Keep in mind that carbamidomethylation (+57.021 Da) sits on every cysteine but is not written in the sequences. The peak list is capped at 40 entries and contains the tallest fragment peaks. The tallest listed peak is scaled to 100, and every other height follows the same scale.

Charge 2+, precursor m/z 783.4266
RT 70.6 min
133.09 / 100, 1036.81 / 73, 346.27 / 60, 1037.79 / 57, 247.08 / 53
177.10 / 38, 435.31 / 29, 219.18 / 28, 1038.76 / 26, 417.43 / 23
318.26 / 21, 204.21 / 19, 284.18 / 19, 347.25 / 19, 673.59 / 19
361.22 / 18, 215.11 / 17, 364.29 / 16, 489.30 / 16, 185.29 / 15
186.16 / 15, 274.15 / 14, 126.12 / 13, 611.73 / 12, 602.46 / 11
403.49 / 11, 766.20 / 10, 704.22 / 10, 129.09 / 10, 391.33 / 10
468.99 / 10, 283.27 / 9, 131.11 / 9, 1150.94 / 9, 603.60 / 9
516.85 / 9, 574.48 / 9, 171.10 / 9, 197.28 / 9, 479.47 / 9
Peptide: VFVAIPYLN[+0.9840]LACGK [very likely]
Modified residues: deamidation on N9
Formula: C74H116N16O19S
Theoretical neutral mass: 1564.8323 Da
Precursor error: +4.0 ppm
Intensity explained: 44%
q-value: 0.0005
Observed mass: 1564.839 Da
Ion assignments:
- y9, 1036.81
- b3, 346.27
- y9 M+1, 1037.79
- b2, 247.08
- y4, 435.31
- a2, 219.18
- b4, 417.43
- a3, 318.26
- y2, 204.21
- y3, 364.29

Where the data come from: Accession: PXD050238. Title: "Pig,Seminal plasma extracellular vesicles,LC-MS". The sample material stems from Sus scrofa domesticus. Extracellular vesicles isolated from seminal plasma by differential ultracentrifugation and 0.22 µm filtration; lysed in 8 M urea, reduced, alkylated, trypsin-digested by FASP; C18 nano-LC with 12-step separation on Orbitrap Fusion, data-dependent MS/MS. Sample conditions: strain: Yorkshire; material: seminal plasma extracellular vesicles; extract: ultracentrifugation-isolated vesicles, urea lysis, FASP trypsin digest. Protease: trypsin. Which instrument and fragmentation? Orbitrap Fusion and HCD. Fragment masses are of low resolution, good to about 0.5 m/z.